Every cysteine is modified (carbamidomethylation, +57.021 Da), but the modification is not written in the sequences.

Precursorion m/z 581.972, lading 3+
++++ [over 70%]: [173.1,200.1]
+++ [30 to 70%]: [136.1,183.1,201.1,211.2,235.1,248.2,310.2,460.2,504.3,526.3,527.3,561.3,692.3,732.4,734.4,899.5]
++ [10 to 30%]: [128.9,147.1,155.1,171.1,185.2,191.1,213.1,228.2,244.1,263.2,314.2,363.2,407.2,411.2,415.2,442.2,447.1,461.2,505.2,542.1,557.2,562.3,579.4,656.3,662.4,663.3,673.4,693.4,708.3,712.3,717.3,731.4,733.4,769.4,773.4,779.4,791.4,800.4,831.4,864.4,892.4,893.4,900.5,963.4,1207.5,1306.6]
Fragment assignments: y1+ at 147.1 | y2+ at 248.2 | y3+ at 363.2 | y4+ at 460.2 | y5+ at 561.3 | y6+ at 662.4 | y7+ at 791.4 | y8+ at 892.4 | y8++ at 447.1 | y11+ at 1207.5 | y12+ at 1306.6 | b2+ at 228.2 | b10++ at 542.1 | y4-H2O+ at 442.2 | y7-H2O+ at 773.4 | a2+ at 200.1 | y4+ isotope at 461.2 | y5+ isotope at 562.3 | y8+ isotope at 893.4
Top candidate: NIPIVTDVTETTPDTK
ID confidence: 99%
Alternative assignments: none close
Mods: none
Chemical formula: C75H126N18O29
Theoretical neutral mass: 1742.8938 Da
Bonds covered: 11 of 15
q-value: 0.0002
From protein: Sulfite reductase [ferredoxin] (Tery_3544, Q10YP3)

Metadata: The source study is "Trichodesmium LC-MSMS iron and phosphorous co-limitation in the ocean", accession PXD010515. Species of origin: Trichodesmium erythraeum IMS101. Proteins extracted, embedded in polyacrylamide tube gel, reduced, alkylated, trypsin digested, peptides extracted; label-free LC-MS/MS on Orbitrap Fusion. Sample details: strain: IMS101. For digestion, trypsin was used. Instrument = Orbitrap Fusion. Low-resolution MS/MS; allow 0.5 m/z on fragment masses.